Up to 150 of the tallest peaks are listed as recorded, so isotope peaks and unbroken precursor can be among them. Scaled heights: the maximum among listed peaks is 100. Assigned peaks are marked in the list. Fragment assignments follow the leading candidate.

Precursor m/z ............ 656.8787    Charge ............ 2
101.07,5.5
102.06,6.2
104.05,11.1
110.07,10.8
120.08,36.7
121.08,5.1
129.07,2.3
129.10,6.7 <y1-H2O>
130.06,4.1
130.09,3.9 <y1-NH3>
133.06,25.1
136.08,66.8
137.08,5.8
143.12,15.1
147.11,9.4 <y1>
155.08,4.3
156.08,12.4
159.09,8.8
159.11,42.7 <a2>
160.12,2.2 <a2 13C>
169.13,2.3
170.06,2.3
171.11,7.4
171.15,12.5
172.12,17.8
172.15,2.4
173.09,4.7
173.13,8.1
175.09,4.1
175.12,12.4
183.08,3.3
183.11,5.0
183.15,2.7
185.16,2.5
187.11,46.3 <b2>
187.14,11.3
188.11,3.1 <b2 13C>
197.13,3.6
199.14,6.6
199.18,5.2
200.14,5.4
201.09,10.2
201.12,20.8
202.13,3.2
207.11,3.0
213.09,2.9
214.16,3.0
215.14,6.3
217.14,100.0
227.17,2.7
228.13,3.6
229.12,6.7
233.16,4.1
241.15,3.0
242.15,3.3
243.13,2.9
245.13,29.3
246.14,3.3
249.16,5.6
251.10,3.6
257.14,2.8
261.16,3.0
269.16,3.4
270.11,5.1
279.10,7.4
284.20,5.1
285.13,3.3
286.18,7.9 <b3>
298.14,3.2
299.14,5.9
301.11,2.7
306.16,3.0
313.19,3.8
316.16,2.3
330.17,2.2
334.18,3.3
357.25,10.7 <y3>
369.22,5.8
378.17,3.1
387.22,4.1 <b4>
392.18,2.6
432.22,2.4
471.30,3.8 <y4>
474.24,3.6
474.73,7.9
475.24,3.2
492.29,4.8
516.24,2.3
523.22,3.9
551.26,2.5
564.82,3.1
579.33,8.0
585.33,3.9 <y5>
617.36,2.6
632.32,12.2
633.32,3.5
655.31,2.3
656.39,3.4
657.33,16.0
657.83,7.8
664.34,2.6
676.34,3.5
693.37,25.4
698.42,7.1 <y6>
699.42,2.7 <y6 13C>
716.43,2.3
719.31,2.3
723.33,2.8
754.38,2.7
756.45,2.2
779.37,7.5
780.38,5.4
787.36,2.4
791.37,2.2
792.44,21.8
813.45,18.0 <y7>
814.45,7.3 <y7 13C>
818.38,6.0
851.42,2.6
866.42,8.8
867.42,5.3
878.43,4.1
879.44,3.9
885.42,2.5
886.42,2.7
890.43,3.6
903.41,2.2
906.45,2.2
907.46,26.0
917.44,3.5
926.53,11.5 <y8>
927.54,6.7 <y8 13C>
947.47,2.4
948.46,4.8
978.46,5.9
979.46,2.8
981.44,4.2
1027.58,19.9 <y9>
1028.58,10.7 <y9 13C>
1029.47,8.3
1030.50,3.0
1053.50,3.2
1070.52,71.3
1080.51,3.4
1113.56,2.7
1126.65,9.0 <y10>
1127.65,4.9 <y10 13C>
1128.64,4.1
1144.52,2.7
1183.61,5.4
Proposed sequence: SVVTLDLNNPLK 99%
Calculated mass: 1311.7398 Da
Precursor mass error: +2.3 ppm
Matched intensity: 20%
Backbone bonds with an ion: 9 of 11
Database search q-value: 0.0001
Measured neutral mass: 1311.743 Da
Looks chimeric with: MIYDVNSGLFR (2+), giving y1 175.12, b2 245.13, y4 492.29, y5 579.33, y6 693.37, y7 792.44, y8 907.46, y9 1070.52, y10 1183.61

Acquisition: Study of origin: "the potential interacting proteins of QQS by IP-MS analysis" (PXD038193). Organism of origin: Arabidopsis thaliana. Experimental condition: material: anthers; time: flower stage 12-15; genotype: wild type; extract: anti-FLAG immunoprecipitation. Proteolysis was carried out with trypsin. The mass spectrometer used was LTQ, with HCD as the fragmentation method.